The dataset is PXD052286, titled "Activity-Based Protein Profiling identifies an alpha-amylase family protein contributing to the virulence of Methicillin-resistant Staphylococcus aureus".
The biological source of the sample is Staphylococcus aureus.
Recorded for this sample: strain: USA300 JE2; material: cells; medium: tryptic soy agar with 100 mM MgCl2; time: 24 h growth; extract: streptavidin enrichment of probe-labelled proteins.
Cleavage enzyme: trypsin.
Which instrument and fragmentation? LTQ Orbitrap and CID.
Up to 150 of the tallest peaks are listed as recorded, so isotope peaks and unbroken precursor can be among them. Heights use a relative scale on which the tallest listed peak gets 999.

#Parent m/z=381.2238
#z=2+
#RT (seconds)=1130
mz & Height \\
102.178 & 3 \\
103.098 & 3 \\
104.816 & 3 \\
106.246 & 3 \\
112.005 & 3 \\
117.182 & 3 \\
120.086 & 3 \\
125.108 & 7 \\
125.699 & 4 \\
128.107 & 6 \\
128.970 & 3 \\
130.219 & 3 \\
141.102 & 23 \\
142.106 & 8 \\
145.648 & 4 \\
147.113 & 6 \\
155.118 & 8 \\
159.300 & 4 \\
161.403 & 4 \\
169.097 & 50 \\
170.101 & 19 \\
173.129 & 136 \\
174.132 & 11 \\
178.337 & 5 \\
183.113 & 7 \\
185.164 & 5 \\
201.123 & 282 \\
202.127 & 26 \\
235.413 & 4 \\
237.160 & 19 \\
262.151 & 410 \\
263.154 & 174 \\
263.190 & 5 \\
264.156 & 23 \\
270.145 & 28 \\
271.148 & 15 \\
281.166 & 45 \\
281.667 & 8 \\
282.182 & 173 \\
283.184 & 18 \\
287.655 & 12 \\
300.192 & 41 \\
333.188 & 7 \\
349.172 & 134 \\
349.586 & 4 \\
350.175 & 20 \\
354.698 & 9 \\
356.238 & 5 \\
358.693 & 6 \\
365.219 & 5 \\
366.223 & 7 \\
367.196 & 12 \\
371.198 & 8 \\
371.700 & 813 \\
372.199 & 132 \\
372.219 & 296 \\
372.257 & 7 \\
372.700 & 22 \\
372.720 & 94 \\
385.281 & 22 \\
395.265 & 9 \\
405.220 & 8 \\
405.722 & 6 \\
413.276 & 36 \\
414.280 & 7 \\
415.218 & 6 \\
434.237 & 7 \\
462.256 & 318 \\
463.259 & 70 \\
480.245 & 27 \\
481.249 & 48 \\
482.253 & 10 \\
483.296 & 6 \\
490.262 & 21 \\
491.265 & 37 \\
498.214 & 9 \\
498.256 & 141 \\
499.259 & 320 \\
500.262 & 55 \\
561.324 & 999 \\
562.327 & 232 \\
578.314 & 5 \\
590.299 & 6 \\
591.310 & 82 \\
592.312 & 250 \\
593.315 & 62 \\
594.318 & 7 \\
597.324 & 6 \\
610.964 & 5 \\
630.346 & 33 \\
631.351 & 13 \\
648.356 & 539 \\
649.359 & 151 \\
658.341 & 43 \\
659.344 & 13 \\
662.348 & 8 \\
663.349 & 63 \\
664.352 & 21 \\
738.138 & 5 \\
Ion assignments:
- y1, 147.113
- y3, 349.172
- y4, 462.256
- y5, 561.324
- y5^2, 281.166
- y6, 648.356
- b2, 201.123
- b3, 300.192
- b4, 413.276
- y6-H2O, 630.346
- b2-H2O, 183.113
- b3-H2O, 282.182
- b4-H2O, 395.265
- b6-H2O, 597.324
- a2, 173.129
- a4, 385.281
- prec-H2O^2, 372.219
- int VLSD, 415.218
- a2+i, 174.132
- b2+i, 202.127
- y5^2+i, 281.667
- b3-H2O+i, 283.184
- y3+i, 350.175
- prec-H2O^2+i, 372.720
- b4+i, 414.280
- y4+i, 463.259
- y5+i, 562.327
- y6-H2O+i, 631.351
- y6+i, 649.359
Sequences that fit: {"ISVLSDK": "90%"}
PTMs: none
Chemical formula: C33H60N8O12
Monoisotopic mass: 760.4331 Da
Explained intensity: 54%
Backbone bonds with an ion: 5 of 6
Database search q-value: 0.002
Protein match: Poly(ribitol-phosphate) beta-N-acetylglucosaminyltransferase TarS (tarS, A0A0H3JPC6)
Location: 193-199
Organism: Staphylococcus aureus
Order taken from the database: S5-D6